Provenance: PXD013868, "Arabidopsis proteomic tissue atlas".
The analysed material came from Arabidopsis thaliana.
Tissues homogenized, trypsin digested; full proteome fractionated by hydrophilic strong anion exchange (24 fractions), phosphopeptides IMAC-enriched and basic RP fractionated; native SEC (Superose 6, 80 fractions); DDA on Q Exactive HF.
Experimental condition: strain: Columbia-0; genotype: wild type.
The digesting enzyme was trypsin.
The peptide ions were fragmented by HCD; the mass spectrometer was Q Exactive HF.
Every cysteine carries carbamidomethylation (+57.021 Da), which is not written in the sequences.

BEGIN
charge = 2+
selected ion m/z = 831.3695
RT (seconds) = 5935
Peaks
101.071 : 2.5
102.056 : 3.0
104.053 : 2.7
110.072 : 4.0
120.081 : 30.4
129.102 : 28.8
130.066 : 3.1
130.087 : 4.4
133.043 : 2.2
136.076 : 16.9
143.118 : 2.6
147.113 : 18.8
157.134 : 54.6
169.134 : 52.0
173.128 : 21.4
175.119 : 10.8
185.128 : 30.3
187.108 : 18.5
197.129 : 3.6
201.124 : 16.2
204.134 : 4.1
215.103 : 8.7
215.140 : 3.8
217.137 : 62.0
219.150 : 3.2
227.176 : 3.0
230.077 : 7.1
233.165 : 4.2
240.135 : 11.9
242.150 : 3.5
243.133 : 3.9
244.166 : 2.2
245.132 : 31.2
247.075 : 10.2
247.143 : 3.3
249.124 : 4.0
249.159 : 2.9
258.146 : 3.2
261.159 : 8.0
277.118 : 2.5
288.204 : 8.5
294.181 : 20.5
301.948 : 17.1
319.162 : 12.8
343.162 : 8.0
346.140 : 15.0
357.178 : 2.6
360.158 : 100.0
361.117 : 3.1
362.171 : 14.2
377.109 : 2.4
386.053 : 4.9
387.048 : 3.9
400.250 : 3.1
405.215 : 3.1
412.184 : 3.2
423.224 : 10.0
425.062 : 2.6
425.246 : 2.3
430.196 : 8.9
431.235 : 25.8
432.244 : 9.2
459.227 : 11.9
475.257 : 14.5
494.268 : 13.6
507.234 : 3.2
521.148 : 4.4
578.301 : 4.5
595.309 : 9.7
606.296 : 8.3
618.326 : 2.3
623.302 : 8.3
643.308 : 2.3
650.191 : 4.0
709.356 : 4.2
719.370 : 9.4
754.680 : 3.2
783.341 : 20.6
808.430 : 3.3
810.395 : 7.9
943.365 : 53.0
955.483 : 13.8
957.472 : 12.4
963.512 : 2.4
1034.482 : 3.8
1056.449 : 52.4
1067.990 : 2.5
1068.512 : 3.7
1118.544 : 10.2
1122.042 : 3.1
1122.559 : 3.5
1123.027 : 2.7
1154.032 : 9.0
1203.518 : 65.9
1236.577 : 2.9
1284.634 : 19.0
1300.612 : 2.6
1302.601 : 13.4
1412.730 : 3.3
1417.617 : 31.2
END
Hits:
1) LMDVFLCCEAEFK (99%)
Modified residues: only the fixed ones; Mass error: -3.3 ppm; Matched intensity: 58%; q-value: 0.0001
Fragment annotation: 102.056 -> imm E, 104.053 -> imm M, 120.081 -> imm F, 129.102 -> y1-H2O+, 130.087 -> y1-NH3+, 133.043 -> imm C(cam), 147.113 -> y1+, 187.108 -> DV-CO internal, 215.103 -> DV internal, 217.137 -> a2+, 219.150 -> VF-CO internal, 233.165 -> FL-CO internal, 245.132 -> b2+, 247.075 -> MD internal, 247.143 -> VF internal, 249.124 -> EF-CO internal, 261.159 -> FL internal, 277.118 -> EF internal, 294.181 -> y2+, 346.140 -> MDV internal, 360.158 -> b3+, 361.117 -> CEA internal, 362.171 -> DVF internal, 405.215 -> y3-H2O+, 423.224 -> y3+, 431.235 -> a4+, 459.227 -> b4+, 475.257 -> DVFL internal, 521.148 -> CCEA internal, 578.301 -> a5+, 606.296 -> b5+, 623.302 -> y5+, 783.341 -> y6+, 943.365 -> y7+, 1056.449 -> y8+, 1203.518 -> y9+, 1417.617 -> y11+